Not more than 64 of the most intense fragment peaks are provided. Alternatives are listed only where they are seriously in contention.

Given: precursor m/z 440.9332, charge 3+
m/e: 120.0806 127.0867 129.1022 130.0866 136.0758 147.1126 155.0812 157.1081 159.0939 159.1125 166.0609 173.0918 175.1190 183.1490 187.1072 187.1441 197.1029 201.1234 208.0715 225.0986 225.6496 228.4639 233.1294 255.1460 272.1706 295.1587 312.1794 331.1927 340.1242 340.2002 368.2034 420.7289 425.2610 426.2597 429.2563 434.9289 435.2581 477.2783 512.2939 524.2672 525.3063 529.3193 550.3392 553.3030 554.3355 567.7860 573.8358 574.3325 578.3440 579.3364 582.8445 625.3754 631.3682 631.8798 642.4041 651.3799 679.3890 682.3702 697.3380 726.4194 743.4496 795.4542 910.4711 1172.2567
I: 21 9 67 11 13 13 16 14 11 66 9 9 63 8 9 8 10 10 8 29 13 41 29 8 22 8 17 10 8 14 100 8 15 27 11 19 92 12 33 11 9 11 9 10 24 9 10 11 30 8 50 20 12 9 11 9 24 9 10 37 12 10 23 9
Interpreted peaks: internal GP-CO = 127.09, internal GP = 155.08, y1-H2O = 157.11, y1 = 175.12, b2-NH3 = 197.10, b5 2+ = 233.13, y2-NH3 = 255.15, y2 = 272.17, b7-H2O 2+ = 331.19, b7 2+ = 340.20, b4 = 368.20, precursor-H2O 3+ = 434.93, precursor-NH3 3+ = 435.26, y4-NH3 = 512.29, b10 2+ = 525.31, y4 = 529.32, y10 2+ = 554.34, b11 2+ = 573.84, y11-NH3 2+ = 574.33, b6 = 578.34, y11 2+ = 582.84, y5-NH3 = 625.38, y5 = 642.40, b7 = 679.39, y6-NH3 = 726.42, y6 = 743.45
Proposed peptide: RGPGPLTLTRPR
ID confidence: confident
Precursor error: -0.6 ppm; Share of listed intensity explained: 54%; Backbone bonds with an ion: 9 of 11; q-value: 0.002; From protein: FLYWCH-type zinc finger-containing protein 1 (FLYWCH1, Q4VC44); Residues: 376-387; Protein's organism: Homo sapiens; Precursor neutral mass: 1319.778 Da; Residues whose order the peaks leave open: P3-G4, T9-R10

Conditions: The sample originates from Homo sapiens. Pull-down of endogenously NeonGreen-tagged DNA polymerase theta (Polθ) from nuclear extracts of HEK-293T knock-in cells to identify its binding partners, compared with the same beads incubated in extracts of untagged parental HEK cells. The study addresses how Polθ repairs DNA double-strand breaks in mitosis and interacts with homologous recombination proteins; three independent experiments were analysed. Conditions of this sample: strain: HEK-293T; material: nuclear extract; extract: mNeonGreen-Trap immunoprecipitation. Proteins were cut into peptides with trypsin. Spectra were acquired by HCD fragmentation; the instrument was Orbitrap Exploris 480.